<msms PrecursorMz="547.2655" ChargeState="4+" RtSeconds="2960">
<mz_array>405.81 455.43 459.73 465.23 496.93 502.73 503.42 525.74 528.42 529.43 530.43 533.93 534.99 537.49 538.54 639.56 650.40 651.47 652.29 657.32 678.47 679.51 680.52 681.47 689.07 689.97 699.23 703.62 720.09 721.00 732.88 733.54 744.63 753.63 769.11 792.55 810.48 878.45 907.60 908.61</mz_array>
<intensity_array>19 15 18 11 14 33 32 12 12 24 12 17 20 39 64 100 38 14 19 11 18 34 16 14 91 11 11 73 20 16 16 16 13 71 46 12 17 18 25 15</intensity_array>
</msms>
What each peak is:
ion	m/z
y10^2	639.56
y11^2	689.07
b12^2	703.62
y12^2	753.63
b13^2	769.11
y5	650.40
y12^3	502.73
y4	503.42
b7^2	405.81
b7	810.48
b8^2	455.43
y5 isotope	651.47
b7-H2O	792.55
b4	465.23
Candidates, best first:
* THILSEEVTHEEMFENLK - fairly confident
Calculated mass: 2185.0361 Da; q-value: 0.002; Precursor neutral mass: 2185.033 Da; Order not fixed by the main ion series: T1-L4, S5-E6, T9-E12, E15-K18

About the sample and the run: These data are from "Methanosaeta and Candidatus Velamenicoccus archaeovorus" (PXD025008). Conditions of this sample: run type: fraction series; organism: Methanosaeta and Candidatus Velamenicoccus archaeovorus (enrichment culture); material: cells; medium: methanogenic medium with limonene as carbon source; fraction: gel slice 10. Protein cleavage by trypsin. How were the spectra acquired? On LTQ Orbitrap Velos, using CID. Expect fragment mass errors of up to 0.5 m/z.